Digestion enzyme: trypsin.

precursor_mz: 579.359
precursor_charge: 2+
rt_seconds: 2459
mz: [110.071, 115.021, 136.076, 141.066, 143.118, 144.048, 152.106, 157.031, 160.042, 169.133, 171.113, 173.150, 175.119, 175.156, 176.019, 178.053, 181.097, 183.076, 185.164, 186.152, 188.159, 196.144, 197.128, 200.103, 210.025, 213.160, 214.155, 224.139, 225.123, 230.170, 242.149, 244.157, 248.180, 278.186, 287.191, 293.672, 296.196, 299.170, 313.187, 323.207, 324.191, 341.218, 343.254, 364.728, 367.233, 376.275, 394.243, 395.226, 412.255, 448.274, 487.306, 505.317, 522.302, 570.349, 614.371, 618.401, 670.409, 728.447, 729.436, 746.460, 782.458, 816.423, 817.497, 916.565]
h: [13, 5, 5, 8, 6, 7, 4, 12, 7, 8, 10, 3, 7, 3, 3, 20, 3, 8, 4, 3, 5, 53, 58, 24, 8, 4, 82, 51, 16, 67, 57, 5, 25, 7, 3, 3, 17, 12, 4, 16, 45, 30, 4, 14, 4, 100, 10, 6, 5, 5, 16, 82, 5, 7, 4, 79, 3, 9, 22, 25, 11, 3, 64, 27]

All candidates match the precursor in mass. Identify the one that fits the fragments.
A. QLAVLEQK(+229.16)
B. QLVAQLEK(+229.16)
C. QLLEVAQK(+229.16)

(B)
Ion matches (b and y): 6 for A, 9 for B and 3 for C.

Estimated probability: 0.99
Fragment annotation:
376.275 → y1
505.317 → y2
618.401 → y3
746.460 → y4
817.497 → y5
916.565 → y6
242.149 → b2
341.218 → b3
412.255 → b4
487.306 → y2-H2O
728.447 → y4-H2O
729.436 → y4-NH3
364.728 → y4-H2O(2+)
224.139 → b2-H2O
225.123 → b2-NH3
323.207 → b3-H2O
324.191 → b3-NH3
394.243 → b4-H2O
395.226 → b4-NH3
522.302 → b5-H2O
214.155 → a2
570.349 → parent-H2O(2+)
143.118 → int. VA-CO
171.113 → int. VA
185.164 → int. LV-CO
200.103 → int. AQ
213.160 → int. LV
299.170 → int. VAQ
313.187 → int. AQL
230.170 → intact tag